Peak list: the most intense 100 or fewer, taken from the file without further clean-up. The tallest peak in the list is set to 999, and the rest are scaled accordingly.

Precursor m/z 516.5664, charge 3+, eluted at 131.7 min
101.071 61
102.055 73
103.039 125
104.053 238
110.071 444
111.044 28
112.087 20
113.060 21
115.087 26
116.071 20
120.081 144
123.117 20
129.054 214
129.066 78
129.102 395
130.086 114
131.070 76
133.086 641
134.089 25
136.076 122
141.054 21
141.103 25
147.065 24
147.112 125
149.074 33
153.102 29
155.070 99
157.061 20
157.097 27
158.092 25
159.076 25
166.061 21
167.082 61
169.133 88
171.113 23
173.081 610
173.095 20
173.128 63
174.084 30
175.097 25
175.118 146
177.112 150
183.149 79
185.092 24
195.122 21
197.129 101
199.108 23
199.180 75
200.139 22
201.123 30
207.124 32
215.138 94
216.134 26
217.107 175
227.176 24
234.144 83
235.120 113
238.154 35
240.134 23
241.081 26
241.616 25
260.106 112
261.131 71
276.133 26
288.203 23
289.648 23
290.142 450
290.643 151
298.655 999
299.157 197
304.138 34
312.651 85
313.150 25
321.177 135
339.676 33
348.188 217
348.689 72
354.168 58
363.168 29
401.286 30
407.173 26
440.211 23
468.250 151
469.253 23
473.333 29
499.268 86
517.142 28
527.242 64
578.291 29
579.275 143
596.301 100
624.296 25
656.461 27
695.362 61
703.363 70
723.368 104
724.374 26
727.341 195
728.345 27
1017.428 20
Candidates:
1) KDDVS(+79.97)PVMQFSSK: 99%
Modifications: phosphorylation on S5 | Formula: C63H103N16O25PS | Monoisotopic mass: 1546.6739 Da | Mass error: +2.3 ppm | Intensity explained: 44% | Bonds covered: 6 of 12 | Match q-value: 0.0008 | Protein: Protein-associating with the carboxyl-terminal domain of ezrin (SCYL3, Q8IZE3)
Ion assignments: 101.07 (imm(Q)); 104.05 (imm(M)); 120.08 (imm(F)); 129.10 (y1-18); 130.09 (y1-17); 147.11 (y1); 216.13 (a2); 234.14 (y2); 289.65 (y5-18^2); 290.14 (y5-17^2); 290.64 (y5-17^2 M+1); 298.66 (y5^2); 299.16 (y5^2 M+1); 312.65 (b6-98^2); 313.15 (b6-98^2 M+1); 321.18 (y3); 363.17 (QFS internal); 407.17 (MQF internal); 440.21 (b4-18); 468.25 (y4); 469.25 (y4 M+1); 527.24 (b5-98); 578.29 (y5-18); 579.28 (y5-17); 596.30 (y5); 624.30 (b6-98); 723.37 (b7-98); 724.37 (b7-98 M+1); 727.34 (y6); 728.35 (y6 M+1)

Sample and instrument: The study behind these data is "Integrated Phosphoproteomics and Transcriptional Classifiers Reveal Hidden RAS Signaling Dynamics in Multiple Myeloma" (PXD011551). The sample under study is from Homo sapiens. Conditions of this sample: health: multiple myeloma; strain: AMO-1; extract: phosphopeptide enrichment (Fe3+-IMAC). Cleavage enzyme: trypsin. The instrument was Q Exactive Plus, and the fragmentation method was HCD.